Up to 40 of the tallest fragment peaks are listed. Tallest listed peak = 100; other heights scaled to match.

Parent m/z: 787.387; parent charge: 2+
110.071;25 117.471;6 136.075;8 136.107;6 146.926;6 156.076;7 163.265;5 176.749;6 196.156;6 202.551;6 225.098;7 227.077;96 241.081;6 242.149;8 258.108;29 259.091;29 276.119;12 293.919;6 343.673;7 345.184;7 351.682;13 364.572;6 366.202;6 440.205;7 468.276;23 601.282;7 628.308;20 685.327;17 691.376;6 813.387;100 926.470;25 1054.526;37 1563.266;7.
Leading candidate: [+304.2071]-YC[+57.0215]GQLQMIQE - 0.99
Modifications: a TMTpro tag on the N-terminus and carbamidomethylation on C2; Monoisotopic mass: 1572.7601 Da; Matched intensity: 55%; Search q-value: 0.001; Observed mass: 1572.759 Da; Termini: one end was not made by the enzyme
Annotated peaks:
110.071;25(?) 117.471;6(?) 136.075;8(imm. Y) 136.107;6(?) 146.926;6(?) 156.076;7(?) 163.265;5(?) 176.749;6(?) 196.156;6(?) 202.551;6(?) 225.098;7(?) 227.077;96(?) 241.081;6(?) 242.149;8(QL internal) 258.108;29(y2-H2O) 259.091;29(y2-NH3) 276.119;12(y2) 293.919;6(?) 343.673;7(?) 345.184;7(?) 351.682;13(?) 364.572;6(?) 366.202;6(?) 440.205;7(?) 468.276;23(b1) 601.282;7(?) 628.308;20(b2) 685.327;17(b3) 691.376;6(?) 813.387;100(b4) 926.470;25(b5) 1054.526;37(b6) 1563.266;7(?).

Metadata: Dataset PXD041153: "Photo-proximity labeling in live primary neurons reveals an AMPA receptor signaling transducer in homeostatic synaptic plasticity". The sample analysed here came from Rattus norvegicus. Experimental condition: material: primary neurons. Proteins were subjected to digestion with trypsin. MS used: Orbitrap Exploris 480. Multiply charged fragments may be listed at their singly charged m/z, since the data were charge-deconvoluted.